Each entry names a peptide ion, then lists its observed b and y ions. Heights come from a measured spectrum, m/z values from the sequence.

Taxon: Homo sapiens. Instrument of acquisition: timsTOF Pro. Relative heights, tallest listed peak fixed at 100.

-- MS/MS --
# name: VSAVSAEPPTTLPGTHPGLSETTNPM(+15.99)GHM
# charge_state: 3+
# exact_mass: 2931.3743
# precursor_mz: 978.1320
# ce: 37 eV
258.145 (64) [b3]
357.213 (21) [b4]
444.245 (26) [b5]
515.282 (32) [b6]
588.227 (55) [y5]
644.325 (100) [b7]
645.776 (5) [y12++]
694.303 (34) [y13++]
741.378 (18) [b8]
890.393 (22) [y17++]
946.935 (23) [y18++]
1040.526 (27) [b11]
1096.509 (15) [y21++]
1145.036 (41) [y22++]
1153.610 (14) [b12]
1173.085 (19) [b24++]
1209.557 (51) [y23++]
1245.075 (30) [y24++]
1288.591 (34) [y25++]

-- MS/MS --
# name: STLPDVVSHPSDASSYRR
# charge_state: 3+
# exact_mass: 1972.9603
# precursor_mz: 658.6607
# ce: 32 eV
302.171 (24) [b3]
618.299 (31) [b12++]
631.797 (100) [y11++]
681.331 (28) [y12++]
712.388 (11) [b7]
730.866 (32) [y13++]
739.385 (33) [y6]
788.379 (28) [y14++]
836.906 (27) [y15++]
893.448 (22) [y16++]
1038.496 (23) [y9]

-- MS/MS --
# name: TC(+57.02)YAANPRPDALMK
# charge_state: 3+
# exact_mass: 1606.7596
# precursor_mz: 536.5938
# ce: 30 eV
262.086 (61) [b2]
278.153 (87) [y2]
289.154 (80) [y5++]
391.237 (31) [y3]
425.149 (38) [b3]
462.274 (85) [y4]
496.186 (41) [b4]
521.279 (55) [y9++]
556.798 (52) [y10++]
592.316 (64) [y11++]
673.848 (28) [y12++]
674.354 (100) [y6]
753.863 (87) [y13++]
830.455 (66) [y7]
927.508 (20) [y8]
1041.551 (31) [y9]
1183.625 (43) [y11]